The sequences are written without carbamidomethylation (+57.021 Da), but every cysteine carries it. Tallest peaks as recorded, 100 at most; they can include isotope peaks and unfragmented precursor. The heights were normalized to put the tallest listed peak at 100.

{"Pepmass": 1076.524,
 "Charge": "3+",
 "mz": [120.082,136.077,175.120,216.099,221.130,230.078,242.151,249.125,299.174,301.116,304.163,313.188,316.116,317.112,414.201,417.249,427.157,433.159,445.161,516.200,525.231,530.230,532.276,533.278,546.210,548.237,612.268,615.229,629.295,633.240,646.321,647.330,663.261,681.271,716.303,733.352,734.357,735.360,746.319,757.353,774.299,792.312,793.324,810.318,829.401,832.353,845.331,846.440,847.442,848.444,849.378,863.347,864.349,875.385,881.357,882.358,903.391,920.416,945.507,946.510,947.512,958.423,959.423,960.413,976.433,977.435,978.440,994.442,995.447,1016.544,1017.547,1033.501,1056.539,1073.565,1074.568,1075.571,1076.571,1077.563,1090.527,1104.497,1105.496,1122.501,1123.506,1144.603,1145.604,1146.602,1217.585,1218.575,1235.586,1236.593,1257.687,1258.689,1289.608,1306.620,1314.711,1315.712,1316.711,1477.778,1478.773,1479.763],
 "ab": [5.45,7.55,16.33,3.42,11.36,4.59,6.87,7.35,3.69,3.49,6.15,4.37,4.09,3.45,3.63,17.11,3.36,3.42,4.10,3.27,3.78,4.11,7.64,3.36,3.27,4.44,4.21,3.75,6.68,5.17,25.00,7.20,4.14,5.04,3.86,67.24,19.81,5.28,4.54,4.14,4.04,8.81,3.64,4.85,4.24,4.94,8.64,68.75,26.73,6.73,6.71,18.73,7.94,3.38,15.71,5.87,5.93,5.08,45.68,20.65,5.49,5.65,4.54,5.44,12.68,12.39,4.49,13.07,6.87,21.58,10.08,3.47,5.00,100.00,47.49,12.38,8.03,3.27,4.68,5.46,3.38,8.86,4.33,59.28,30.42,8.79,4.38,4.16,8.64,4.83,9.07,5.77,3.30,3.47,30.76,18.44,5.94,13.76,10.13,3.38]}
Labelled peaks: y1 at 175.120, y2 at 304.163, y3 at 417.249, y4 at 532.276, y5 at 646.321, y6 at 733.352, y7 at 846.440, y8 at 945.507, y9 at 1016.544, y10 at 1073.565, y11 at 1144.603, y12 at 1257.687, y13 at 1314.711, y14 at 1477.778, b2 at 249.125, b6 at 681.271, b7 at 810.318, b8 at 881.357, b9 at 994.442, b10 at 1122.501, b11 at 1235.586, b12 at 1306.620, y5-NH3 at 629.295, y10-NH3 at 1056.539, b5-H2O at 548.237, b6-H2O at 663.261, b7-H2O at 792.312, b8-H2O at 863.347, b9-H2O at 976.433, b10-H2O at 1104.497, b11-H2O at 1217.585, b12-NH3 at 1289.608, a2 at 221.130, int(SQ) at 216.099, int(ND) at 230.078, int(IQ) at 242.151, int(LAN) at 299.174, int(AND) at 301.116, int(AIQ) at 313.188, int(DEA) at 316.116, int(NDS) at 317.112, int(LAND) at 414.201, int(STED) at 433.159, int(EDEA) at 445.161, Imm-F at 120.082, Imm-Y at 136.077, y4 13C at 533.278, y5 13C at 647.330, y6 13C at 734.357, y6 13C2 at 735.360, y7 13C at 847.442, y7 13C2 at 848.444, b8-H2O 13C at 864.349, b8 13C at 882.358, y8 13C at 946.510, y8 13C2 at 947.512, b9-H2O 13C at 977.435, b9-H2O 13C2 at 978.440, b9 13C at 995.447, y9 13C at 1017.547, y10 13C at 1074.568, y10 13C2 at 1075.571, y10 13C3 at 1076.571, b10-H2O 13C at 1105.496, b10 13C at 1123.506, y11 13C at 1145.604, y11 13C2 at 1146.602, b11 13C at 1236.593, y12 13C at 1258.689, y13 13C at 1315.712, y13 13C2 at 1316.711, y14 13C at 1478.773
Call: TFSTEDEAIQLANDSQYGLAGAVLSNDLER (confidence 99%)
Modified residues: none | Calculated monoisotopic mass: 3226.5266 Da | Backbone bonds with an ion: 22 of 29 | Species: Arabidopsis thaliana | Measured neutral mass: 3226.550 Da | Order not shown by the fragments: T1-F2, S3-D6, N13-Q16

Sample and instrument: The sample analysed here came from Arabidopsis thaliana. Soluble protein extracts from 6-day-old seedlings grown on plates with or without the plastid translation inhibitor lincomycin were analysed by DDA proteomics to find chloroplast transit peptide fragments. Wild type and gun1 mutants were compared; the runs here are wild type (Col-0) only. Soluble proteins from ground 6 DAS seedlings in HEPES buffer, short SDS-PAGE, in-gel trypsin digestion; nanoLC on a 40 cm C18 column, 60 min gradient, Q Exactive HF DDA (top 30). Proteins were proteolysed with trypsin.